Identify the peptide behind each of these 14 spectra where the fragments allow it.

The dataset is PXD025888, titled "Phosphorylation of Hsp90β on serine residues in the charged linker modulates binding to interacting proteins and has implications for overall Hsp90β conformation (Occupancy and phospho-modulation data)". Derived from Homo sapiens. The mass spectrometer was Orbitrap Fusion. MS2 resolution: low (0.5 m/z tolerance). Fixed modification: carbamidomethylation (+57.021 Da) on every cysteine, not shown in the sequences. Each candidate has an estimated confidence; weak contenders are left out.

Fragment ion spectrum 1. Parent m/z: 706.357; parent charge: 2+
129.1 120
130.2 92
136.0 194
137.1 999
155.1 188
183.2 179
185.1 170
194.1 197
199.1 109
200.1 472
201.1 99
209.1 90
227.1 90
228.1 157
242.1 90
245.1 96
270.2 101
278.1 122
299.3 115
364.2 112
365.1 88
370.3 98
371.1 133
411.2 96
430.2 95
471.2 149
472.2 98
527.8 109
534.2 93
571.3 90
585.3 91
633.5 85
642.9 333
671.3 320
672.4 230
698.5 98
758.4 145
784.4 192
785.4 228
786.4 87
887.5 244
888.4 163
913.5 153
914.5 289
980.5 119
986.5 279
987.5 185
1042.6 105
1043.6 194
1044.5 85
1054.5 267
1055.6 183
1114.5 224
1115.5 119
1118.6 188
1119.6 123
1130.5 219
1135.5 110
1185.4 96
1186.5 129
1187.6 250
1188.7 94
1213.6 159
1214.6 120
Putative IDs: no confident match
Measured neutral mass: 1410.699 Da

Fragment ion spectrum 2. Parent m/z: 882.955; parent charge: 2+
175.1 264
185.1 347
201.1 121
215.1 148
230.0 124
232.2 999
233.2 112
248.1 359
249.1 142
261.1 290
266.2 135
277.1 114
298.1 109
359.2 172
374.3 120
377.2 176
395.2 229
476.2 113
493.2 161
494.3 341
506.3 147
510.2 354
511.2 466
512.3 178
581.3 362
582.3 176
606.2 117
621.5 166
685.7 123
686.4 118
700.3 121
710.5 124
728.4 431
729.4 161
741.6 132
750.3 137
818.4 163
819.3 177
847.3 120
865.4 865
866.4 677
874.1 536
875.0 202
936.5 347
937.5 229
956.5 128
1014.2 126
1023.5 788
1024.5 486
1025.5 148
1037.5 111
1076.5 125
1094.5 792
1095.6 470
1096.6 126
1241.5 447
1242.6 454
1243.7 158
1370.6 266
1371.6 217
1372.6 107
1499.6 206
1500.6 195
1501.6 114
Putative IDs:
#1 EK[Label:13C(6)15N(2)]EEFASAHFSPVLR[Label:13C(6)15N(4)]: high
Modified residues: a heavy SILAC label on K2 and a heavy SILAC label on R15; Share of listed intensity explained: 58%; Measured neutral mass: 1763.895 Da; Order not shown by the fragments: P12-V13
Peaks accounted for:
| m/z | ion |
|---|---|
| 865.4 | y7 |
| 1094.5 | y10 |
| 1023.5 | y9 |
| 874.1 | prec-H2O(2+) |
| 1024.5 | y9+i |
| 1095.6 | y10+i |
| 1241.5 | y11 |
| 728.4 | y6 |
| 581.3 | y5 |
| 248.1 | b2-H2O |
| 936.5 | y8 |
| 185.1 | y1 |
| 494.3 | y4 |
| 1370.6 | y12 |
| 937.5 | y8+i |
| 395.2 | b3 |
| 1371.6 | y12+i |
| 1499.6 | y13 |
| 1500.6 | y13+i |
| 582.3 | y5+i |
| 377.2 | b3-H2O |
| 621.5 | y11(2+) |
| 818.4 | y14(2+) |
| 729.4 | y6+i |
| 506.3 | b4-H2O |
| 750.3 | y13(2+) |
| 266.2 | b2 |
| 1076.5 | y10-H2O |
| 476.2 | y4-H2O |
| 1037.5 | b9 |
| 298.1 | y2 |

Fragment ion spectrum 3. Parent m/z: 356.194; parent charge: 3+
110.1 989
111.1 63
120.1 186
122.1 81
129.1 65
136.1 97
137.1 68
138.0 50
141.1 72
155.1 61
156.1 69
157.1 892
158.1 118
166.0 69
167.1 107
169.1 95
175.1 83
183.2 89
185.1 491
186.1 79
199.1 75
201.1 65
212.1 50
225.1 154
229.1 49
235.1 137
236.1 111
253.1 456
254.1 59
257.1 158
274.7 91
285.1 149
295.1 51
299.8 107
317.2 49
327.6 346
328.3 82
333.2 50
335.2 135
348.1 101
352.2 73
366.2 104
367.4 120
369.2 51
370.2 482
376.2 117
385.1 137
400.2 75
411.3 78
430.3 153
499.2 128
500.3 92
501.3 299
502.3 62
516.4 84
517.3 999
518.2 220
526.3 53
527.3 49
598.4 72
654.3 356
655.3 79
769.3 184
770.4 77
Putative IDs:
#1 AIIDHFGQR[Label:13C(6)15N(4)]: high
Modified residues: a heavy SILAC label on R9; Share of listed intensity explained: 55%; Measured neutral mass: 1065.560 Da; Order not shown by the fragments: A1-I3, G7-R9
Peaks accounted for:
| m/z | ion |
|---|---|
| 517.3 | y4 |
| 110.1 | H immonium |
| 157.1 | a2 |
| 185.1 | y1 or b2 |
| 370.2 | y3 |
| 654.3 | y5 |
| 327.6 | y5(2+) |
| 518.2 | y4+i |
| 120.1 | F immonium |
| 769.3 | y6 |
| 385.1 | y6(2+) |
| 376.2 | y6-H2O(2+) |
| 167.1 | b2-H2O or y1-H2O |
| 655.3 | y5+i |
| 770.4 | y6+i |
| 352.2 | y3-H2O |

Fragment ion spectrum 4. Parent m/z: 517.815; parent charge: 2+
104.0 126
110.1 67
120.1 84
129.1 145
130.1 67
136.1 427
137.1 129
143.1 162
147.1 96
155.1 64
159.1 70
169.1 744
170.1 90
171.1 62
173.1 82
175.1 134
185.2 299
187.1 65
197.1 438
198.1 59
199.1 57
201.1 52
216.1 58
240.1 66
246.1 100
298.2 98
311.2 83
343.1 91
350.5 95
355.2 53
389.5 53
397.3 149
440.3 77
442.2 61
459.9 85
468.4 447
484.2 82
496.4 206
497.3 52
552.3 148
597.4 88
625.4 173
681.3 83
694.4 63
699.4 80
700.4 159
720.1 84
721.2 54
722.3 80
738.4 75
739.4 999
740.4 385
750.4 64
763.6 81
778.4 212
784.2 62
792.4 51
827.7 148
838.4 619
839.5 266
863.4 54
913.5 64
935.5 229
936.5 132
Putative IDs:
#1 VPVNEVVIR[Label:13C(6)15N(4)]: high
Modified residues: a heavy SILAC label on R9; Share of listed intensity explained: 54%; Measured neutral mass: 1033.615 Da; Order not shown by the fragments: none
Peaks accounted for:
| m/z | ion |
|---|---|
| 739.4 | y6 |
| 169.1 | a2 |
| 838.4 | y7 |
| 468.4 | y8(2+) |
| 197.1 | b2 |
| 740.4 | y6+i |
| 185.2 | y1 |
| 839.5 | y7+i |
| 935.5 | y8 |
| 496.4 | y4 |
| 625.4 | y5 |
| 397.3 | y3 |
| 936.5 | y8+i |
| 298.2 | y2 |
| 722.3 | y6-NH3 |
| 497.3 | y4+i |

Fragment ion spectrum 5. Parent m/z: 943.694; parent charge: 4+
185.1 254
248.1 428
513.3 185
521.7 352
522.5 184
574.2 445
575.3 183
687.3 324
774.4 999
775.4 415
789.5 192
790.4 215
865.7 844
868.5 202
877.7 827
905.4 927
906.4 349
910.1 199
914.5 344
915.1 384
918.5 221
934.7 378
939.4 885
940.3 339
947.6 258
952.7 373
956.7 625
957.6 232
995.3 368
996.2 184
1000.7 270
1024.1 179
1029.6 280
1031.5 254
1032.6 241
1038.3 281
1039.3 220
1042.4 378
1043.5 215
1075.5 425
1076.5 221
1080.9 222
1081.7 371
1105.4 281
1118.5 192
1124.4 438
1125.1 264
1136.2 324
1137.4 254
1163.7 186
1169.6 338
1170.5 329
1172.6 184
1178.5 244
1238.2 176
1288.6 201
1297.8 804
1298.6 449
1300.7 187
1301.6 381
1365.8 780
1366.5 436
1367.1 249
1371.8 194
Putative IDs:
#1 K[Label:13C(6)15N(2)]EK[Label:13C(6)15N(2)]EEEELFPESER[Label:13C(6)15N(4)]PEMLSEQEHMSISGSSAR[Label:13C(6)15N(4)]: high
Modified residues: a heavy SILAC label on K1, a heavy SILAC label on K3, a heavy SILAC label on R14 and a heavy SILAC label on R32; Share of listed intensity explained: 58%; Measured neutral mass: 3770.747 Da; Order not shown by the fragments: K1-E2, P10-S19, E20-Q21, S27-A31
Peaks accounted for:
| m/z | ion |
|---|---|
| 774.4 | y8 |
| 905.4 | y9 |
| 939.4 | prec-H2O(4+) |
| 865.7 | y23(3+) |
| 1297.8 | y23(2+) |
| 1365.8 | b22(2+) |
| 956.7 | b23(3+) |
| 574.2 | y6 |
| 1124.4 | y29(3+) |
| 248.1 | b2-H2O |
| 775.4 | y8+i |
| 1301.6 | b21(2+) |
| 1042.4 | y10 |
| 995.3 | y26(3+) |
| 521.7 | y10(2+) |
| 906.4 | y9+i |
| 914.5 | y24(3+) |
| 1169.6 | y30(3+) |
| 687.3 | y7 |
| 1038.3 | y27(3+) |
| 185.1 | y1 |
| 1031.5 | b8 |
| 1178.5 | b9 |
| 918.5 | b7 |
| 1043.5 | y10+i |
| 1288.6 | y23-H2O(2+) |
| 789.5 | b6 |
| 1163.7 | b19-H2O(2+) or y30-H2O(3+) |
| 513.3 | b4-H2O |
| 1172.6 | b19(2+) |
| 575.3 | y6+i |

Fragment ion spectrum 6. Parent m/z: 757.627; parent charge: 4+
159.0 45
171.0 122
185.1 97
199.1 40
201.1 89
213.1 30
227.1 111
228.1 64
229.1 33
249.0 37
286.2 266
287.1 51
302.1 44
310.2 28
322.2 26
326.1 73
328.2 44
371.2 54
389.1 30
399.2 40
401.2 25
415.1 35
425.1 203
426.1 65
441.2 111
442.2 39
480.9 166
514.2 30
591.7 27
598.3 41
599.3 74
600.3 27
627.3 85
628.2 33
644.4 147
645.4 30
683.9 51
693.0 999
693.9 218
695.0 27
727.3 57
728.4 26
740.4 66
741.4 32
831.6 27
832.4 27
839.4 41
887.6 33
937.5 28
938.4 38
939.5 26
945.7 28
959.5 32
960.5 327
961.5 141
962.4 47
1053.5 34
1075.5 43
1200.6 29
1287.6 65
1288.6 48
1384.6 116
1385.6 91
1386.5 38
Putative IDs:
#1 GLDIPEVDWIVQYDPPDDPK[Label:13C(6)15N(2)]EYIHR[Label:13C(6)15N(4)]: high
Modified residues: a heavy SILAC label on K20 and a heavy SILAC label on R25; Share of listed intensity explained: 57%; Measured neutral mass: 3026.479 Da; Order not shown by the fragments: G1-L2, P5-D8, W9-D14, P16-D17, P19-K20, Y22-I23
Peaks accounted for:
| m/z | ion |
|---|---|
| 693.0 | y11(2+) |
| 960.5 | y7 |
| 286.2 | b3 |
| 480.9 | y7(2+) |
| 644.4 | y10(2+) |
| 961.5 | y7+i |
| 171.0 | b2 |
| 1384.6 | y11 |
| 185.1 | y1 |
| 1385.6 | y11+i |
| 1287.6 | y10 |
| 727.3 | y5 |
| 371.2 | a4 |
| 1288.6 | y10+i |
| 159.0 | W immonium |
| 1075.5 | y8 |
| 839.4 | b8 |
| 598.3 | y4 |
| 399.2 | b4 |
| 322.2 | y2 |
| 728.4 | y5+i |

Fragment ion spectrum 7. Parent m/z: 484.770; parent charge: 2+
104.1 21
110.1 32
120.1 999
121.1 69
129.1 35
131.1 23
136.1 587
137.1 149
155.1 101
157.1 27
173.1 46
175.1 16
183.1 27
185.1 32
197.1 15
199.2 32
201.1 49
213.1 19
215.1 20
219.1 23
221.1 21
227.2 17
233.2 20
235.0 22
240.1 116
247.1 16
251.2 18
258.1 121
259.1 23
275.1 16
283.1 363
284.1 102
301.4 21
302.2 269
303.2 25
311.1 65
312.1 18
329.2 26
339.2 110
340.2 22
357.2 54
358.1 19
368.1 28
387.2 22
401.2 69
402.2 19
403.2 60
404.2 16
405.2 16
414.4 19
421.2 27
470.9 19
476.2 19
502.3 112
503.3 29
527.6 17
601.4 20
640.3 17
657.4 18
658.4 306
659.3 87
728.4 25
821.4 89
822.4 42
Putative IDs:
#1 FYGVTVFK[Label:13C(6)15N(2)]: high
Modified residues: a heavy SILAC label on K8; Share of listed intensity explained: 45%; Measured neutral mass: 967.525 Da; Order not shown by the fragments: none
Peaks accounted for:
| m/z | ion |
|---|---|
| 136.1 | Y immonium |
| 283.1 | a2 |
| 658.4 | y6 |
| 302.2 | y2 |
| 502.3 | y4 |
| 155.1 | y1 |
| 821.4 | y7 |
| 659.3 | y6+i |
| 401.2 | y3 |
| 311.1 | b2 |
| 822.4 | y7+i |
| 503.3 | y4+i |
| 368.1 | b3 |
| 601.4 | y5 |
| 402.2 | y3+i |

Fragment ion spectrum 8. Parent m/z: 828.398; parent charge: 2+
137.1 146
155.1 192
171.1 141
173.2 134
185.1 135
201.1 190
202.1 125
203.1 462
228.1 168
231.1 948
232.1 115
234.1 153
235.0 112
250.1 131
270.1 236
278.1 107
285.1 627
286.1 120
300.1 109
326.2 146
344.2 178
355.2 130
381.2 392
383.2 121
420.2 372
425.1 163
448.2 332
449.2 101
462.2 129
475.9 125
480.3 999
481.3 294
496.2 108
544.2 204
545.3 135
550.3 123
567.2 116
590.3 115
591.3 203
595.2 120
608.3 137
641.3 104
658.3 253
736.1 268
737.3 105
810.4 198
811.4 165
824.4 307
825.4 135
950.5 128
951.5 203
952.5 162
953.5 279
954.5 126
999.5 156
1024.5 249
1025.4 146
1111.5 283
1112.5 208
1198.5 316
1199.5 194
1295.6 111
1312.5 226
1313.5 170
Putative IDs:
#1 TELNSSAESEQPLDK[Label:13C(6)15N(2)]: high
Modified residues: a heavy SILAC label on K15; Share of listed intensity explained: 54%; Measured neutral mass: 1654.781 Da; Order not shown by the fragments: T1-E2
Peaks accounted for:
| m/z | ion |
|---|---|
| 480.3 | y4 |
| 231.1 | b2 |
| 203.1 | a2 |
| 1198.5 | y11 |
| 824.4 | y7 |
| 481.3 | y4+i |
| 1111.5 | y10 |
| 953.5 | y8 |
| 1024.5 | y9 |
| 270.1 | y2 |
| 1312.5 | y12 |
| 1112.5 | y10+i |
| 591.3 | y5-NH3 |
| 1199.5 | y11+i |
| 155.1 | y1 |
| 344.2 | b3 |
| 1313.5 | y12+i |
| 1025.4 | y9+i |
| 326.2 | b3-H2O |
| 137.1 | y1-H2O |
| 608.3 | y5 |
| 825.4 | y7+i |
| 545.3 | b5 |
| 462.2 | y4-H2O |
| 954.5 | y8+i |
| 383.2 | y3 |
| 590.3 | y5-H2O |
| 1295.6 | y12-NH3 |
| 737.3 | y6 |

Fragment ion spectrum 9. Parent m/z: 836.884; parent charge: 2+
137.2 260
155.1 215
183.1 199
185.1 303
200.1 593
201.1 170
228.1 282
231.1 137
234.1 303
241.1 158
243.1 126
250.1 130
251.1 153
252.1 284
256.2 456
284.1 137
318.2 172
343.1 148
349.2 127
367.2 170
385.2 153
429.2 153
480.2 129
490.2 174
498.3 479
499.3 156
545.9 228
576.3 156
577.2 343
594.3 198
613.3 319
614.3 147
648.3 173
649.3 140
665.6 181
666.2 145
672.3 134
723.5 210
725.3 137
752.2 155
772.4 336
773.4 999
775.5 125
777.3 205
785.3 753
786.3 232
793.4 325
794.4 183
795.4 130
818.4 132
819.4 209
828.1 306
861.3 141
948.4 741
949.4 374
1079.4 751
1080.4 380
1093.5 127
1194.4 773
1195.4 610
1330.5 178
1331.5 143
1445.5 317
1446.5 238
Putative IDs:
#1 NLDK[Label:13C(6)15N(2)]DMYGDDLEAR[Label:13C(6)15N(4)]: high
Modified residues: a heavy SILAC label on K4 and a heavy SILAC label on R14; Share of listed intensity explained: 60%; Measured neutral mass: 1671.753 Da; Order not shown by the fragments: N1-L2, G8-D9
Peaks accounted for:
| m/z | ion |
|---|---|
| 1194.4 | y10 |
| 785.3 | y7 |
| 1079.4 | y9 |
| 948.4 | y8 |
| 1195.4 | y10+i |
| 200.1 | a2 |
| 498.3 | y4 |
| 256.2 | y2 |
| 1080.4 | y9+i |
| 949.4 | y8+i |
| 577.2 | b5-NH3 |
| 613.3 | y5 |
| 1445.5 | y12 |
| 828.1 | prec-H2O(2+) |
| 185.1 | y1 |
| 228.1 | b2 |
| 1446.5 | y12+i |
| 786.3 | y7+i |
| 723.5 | y12(2+) |
| 594.3 | b5 |
| 1330.5 | y11 |
| 367.2 | y3-H2O |
| 499.3 | y4+i |
| 576.3 | b5-H2O |
| 385.2 | y3 |
| 343.1 | b3 |
| 614.3 | y5+i |
| 666.2 | y11(2+) |
| 1331.5 | y11+i |
| 725.3 | b6 |
| 480.2 | y4-H2O |

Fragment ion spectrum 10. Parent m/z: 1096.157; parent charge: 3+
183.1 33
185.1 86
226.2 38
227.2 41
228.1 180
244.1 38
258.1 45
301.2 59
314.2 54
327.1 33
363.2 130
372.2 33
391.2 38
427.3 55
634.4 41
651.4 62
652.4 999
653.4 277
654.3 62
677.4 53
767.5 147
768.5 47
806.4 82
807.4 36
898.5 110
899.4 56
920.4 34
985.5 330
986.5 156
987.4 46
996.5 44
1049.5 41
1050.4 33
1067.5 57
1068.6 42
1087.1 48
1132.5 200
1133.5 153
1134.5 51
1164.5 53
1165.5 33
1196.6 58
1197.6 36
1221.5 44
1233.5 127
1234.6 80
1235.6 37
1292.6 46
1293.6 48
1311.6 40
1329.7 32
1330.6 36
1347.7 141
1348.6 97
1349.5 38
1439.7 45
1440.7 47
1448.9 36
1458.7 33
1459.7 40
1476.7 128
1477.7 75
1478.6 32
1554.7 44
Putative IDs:
#1 AGVYPEK[Label:13C(6)15N(2)]DQAENEDGAQENTFSMDPQLER[Label:13C(6)15N(4)]: high
Modified residues: a heavy SILAC label on K7 and a heavy SILAC label on R29; Share of listed intensity explained: 81%; Measured neutral mass: 3285.449 Da; Order not shown by the fragments: A1-V3, P5-Q9, N12-E13, A16-Q17, P25-Q26
Peaks accounted for:
| m/z | ion |
|---|---|
| 652.4 | y5 |
| 985.5 | y8 |
| 653.4 | y5+i |
| 1132.5 | y9 |
| 228.1 | b3 |
| 986.5 | y8+i |
| 1133.5 | y9+i |
| 767.5 | y6 |
| 1347.7 | y11 |
| 363.2 | a4 |
| 1476.7 | y12 |
| 1233.5 | y10 |
| 898.5 | y7 |
| 1348.6 | y11+i |
| 185.1 | y1 |
| 806.4 | b15(2+) |
| 1234.6 | y10+i |
| 1477.7 | y12+i |
| 1196.6 | b11 |
| 1067.5 | b10 |
| 899.4 | y7+i |
| 427.3 | y3 |
| 314.2 | y2 |
| 1293.6 | b12-NH3 |
| 768.5 | y6+i |
| 1292.6 | b12-H2O |
| 1439.7 | b13 |
| 1554.7 | b14 |
| 996.5 | b9 |
| 1068.6 | b10+i |
| 634.4 | y5-H2O |
| 1049.5 | b10-H2O |
| 1459.7 | y12-NH3 |
| 391.2 | b4 |
| 1448.9 | y25(2+) |
| 1330.6 | y11-NH3 |
| 1197.6 | b11+i |
| 1458.7 | y12-H2O |
| 1329.7 | y11-H2O |

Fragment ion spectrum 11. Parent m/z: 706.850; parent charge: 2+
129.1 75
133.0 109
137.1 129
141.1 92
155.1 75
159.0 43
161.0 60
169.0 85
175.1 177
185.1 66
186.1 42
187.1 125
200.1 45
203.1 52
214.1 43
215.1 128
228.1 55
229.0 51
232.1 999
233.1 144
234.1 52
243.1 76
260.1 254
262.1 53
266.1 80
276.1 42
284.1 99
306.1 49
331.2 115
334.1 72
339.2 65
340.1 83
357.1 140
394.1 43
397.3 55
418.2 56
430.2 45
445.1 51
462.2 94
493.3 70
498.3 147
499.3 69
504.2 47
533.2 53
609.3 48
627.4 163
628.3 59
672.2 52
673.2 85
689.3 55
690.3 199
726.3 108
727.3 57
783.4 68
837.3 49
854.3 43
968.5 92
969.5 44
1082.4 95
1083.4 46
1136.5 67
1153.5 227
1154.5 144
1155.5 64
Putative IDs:
#1 CVANNQVETLEK[Label:13C(6)15N(2)]: high
Modified residues: a heavy SILAC label on K12; Share of listed intensity explained: 54%; Measured neutral mass: 1411.685 Da; Order not shown by the fragments: C1-V2, N5-Q6
Peaks accounted for:
| m/z | ion |
|---|---|
| 232.1 | a2 |
| 260.1 | b2 |
| 1153.5 | y10 |
| 627.4 | y5 |
| 498.3 | y4 |
| 1154.5 | y10+i |
| 137.1 | y1-H2O |
| 331.2 | b3 |
| 133.0 | a1 |
| 726.3 | y6 |
| 284.1 | y2 |
| 1082.4 | y9 |
| 968.5 | y8 |
| 266.1 | y2-H2O |
| 243.1 | b2-NH3 |
| 155.1 | y1 |
| 1136.5 | y10-NH3 |
| 628.3 | y5+i |
| 727.3 | y6+i |
| 397.3 | y3 |
| 445.1 | b4 |
| 837.3 | y7-NH3 |
| 609.3 | y5-H2O |
| 1083.4 | y9+i |
| 969.5 | y8+i |

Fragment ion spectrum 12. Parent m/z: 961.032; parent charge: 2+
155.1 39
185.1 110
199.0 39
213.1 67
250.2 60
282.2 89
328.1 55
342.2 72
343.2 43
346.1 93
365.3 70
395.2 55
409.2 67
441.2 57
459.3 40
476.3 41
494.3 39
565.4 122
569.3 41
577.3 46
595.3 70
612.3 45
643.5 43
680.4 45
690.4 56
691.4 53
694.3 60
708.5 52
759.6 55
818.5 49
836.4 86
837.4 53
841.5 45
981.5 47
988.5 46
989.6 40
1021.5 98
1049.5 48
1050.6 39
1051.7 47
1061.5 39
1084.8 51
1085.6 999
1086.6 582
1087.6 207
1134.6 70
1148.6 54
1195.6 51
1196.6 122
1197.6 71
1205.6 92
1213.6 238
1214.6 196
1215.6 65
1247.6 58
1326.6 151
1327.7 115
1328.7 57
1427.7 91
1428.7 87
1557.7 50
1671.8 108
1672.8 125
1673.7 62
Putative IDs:
#1 LK[Label:13C(6)15N(2)]DETLQPFFEGLLPR[Label:13C(6)15N(4)]: high
Modified residues: a heavy SILAC label on K2 and a heavy SILAC label on R16; Share of listed intensity explained: 68%; Measured neutral mass: 1920.049 Da; Order not shown by the fragments: L1-K2, G12-L13
Peaks accounted for:
| m/z | ion |
|---|---|
| 1085.6 | y9 |
| 1086.6 | y9+i |
| 1213.6 | y10 |
| 1214.6 | y10+i |
| 1326.6 | y11 |
| 1672.8 | y14+i |
| 565.4 | y5 |
| 1196.6 | y10-NH3 |
| 1327.7 | y11+i |
| 185.1 | y1 |
| 1671.8 | y14 |
| 1427.7 | y12 |
| 282.2 | y2 |
| 1428.7 | y12+i |
| 836.4 | b7 |
| 1197.6 | y10-NH3+i |
| 365.3 | b3 |
| 595.3 | b5 |
| 250.2 | b2 |
| 694.3 | y6 |
| 690.4 | b6-H2O |
| 395.2 | y3 |
| 837.4 | b7+i |
| 708.5 | b6 |
| 1195.6 | y10-H2O |
| 818.5 | b7-H2O |
| 577.3 | b5-H2O |
| 988.5 | y8 |
| 841.5 | y7 |
| 680.4 | a6 |
| 476.3 | b4-H2O |
| 494.3 | b4 |

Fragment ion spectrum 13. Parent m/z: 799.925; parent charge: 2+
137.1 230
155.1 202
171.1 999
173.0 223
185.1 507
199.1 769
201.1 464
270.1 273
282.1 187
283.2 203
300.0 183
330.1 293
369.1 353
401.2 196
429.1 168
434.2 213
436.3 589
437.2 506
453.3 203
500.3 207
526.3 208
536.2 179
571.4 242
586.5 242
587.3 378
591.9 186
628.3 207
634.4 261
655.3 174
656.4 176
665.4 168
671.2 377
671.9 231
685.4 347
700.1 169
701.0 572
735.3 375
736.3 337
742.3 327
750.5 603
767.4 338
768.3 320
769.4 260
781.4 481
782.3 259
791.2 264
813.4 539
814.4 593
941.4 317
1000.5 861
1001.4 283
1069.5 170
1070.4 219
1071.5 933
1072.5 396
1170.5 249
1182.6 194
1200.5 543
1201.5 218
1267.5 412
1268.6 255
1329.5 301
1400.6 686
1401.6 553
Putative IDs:
#1 VVAEEAWENHLK[Label:13C(6)15N(2)]R[Label:13C(6)15N(4)]: high
Modified residues: a heavy SILAC label on K12 and a heavy SILAC label on R13; Share of listed intensity explained: 49%; Measured neutral mass: 1597.835 Da; Order not shown by the fragments: L11-K12
Peaks accounted for:
| m/z | ion |
|---|---|
| 171.1 | a2 |
| 1071.5 | y8 |
| 1000.5 | y7 |
| 199.1 | b2 |
| 1400.6 | y11 |
| 750.5 | y12(2+) |
| 814.4 | y6 |
| 701.0 | y11(2+) |
| 1401.6 | y11+i |
| 1200.5 | y9 |
| 185.1 | y1 |
| 1072.5 | y8+i |
| 685.4 | y5 |
| 1329.5 | y10 |
| 1001.4 | y7+i |
| 270.1 | b3 |
| 571.4 | y4 |
| 1201.5 | y9+i |
| 434.2 | y3 |
| 500.3 | a5 |
| 1182.6 | y9-H2O |
| 591.9 | y9-H2O(2+) |
| 536.2 | y8(2+) |
| 656.4 | y10-H2O(2+) |
| 665.4 | y10(2+) |

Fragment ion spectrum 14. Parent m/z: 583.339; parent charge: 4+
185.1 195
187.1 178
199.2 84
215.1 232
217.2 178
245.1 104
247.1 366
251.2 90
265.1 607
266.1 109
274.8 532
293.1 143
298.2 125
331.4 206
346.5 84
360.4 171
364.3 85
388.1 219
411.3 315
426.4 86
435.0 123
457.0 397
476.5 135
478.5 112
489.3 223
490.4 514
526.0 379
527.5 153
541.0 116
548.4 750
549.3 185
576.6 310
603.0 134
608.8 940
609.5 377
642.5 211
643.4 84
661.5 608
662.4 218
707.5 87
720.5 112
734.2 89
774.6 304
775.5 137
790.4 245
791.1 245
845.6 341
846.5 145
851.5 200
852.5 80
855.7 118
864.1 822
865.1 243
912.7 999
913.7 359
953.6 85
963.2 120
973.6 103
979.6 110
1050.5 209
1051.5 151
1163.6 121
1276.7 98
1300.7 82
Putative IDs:
#1 EYITPFIR[Label:13C(6)15N(4)]PVMQALLHIIR[Label:13C(6)15N(4)]: high
Modified residues: a heavy SILAC label on R8 and a heavy SILAC label on R19; Share of listed intensity explained: 54%; Measured neutral mass: 2329.327 Da; Order not shown by the fragments: E1-Y2, P9-M11
Peaks accounted for:
| m/z | ion |
|---|---|
| 912.7 | y15(2+) |
| 608.8 | y15(3+) |
| 864.1 | y14(2+) |
| 548.4 | y4 |
| 661.5 | y5 |
| 265.1 | a2 |
| 274.8 | y4(2+) |
| 845.6 | y7 |
| 411.3 | y3 |
| 576.6 | y14(3+) |
| 774.6 | y6 |
| 662.4 | y5+i |
| 331.4 | y5(2+) |
| 185.1 | y1 |
| 549.3 | y4+i |
| 527.5 | y13(3+) |
| 846.5 | y7+i |
| 293.1 | b2 |
| 775.5 | y6+i |
| 298.2 | y2 |
| 963.2 | y16(2+) |
| 973.6 | y8 |
| 734.2 | y12(2+) |
| 1300.7 | y11 |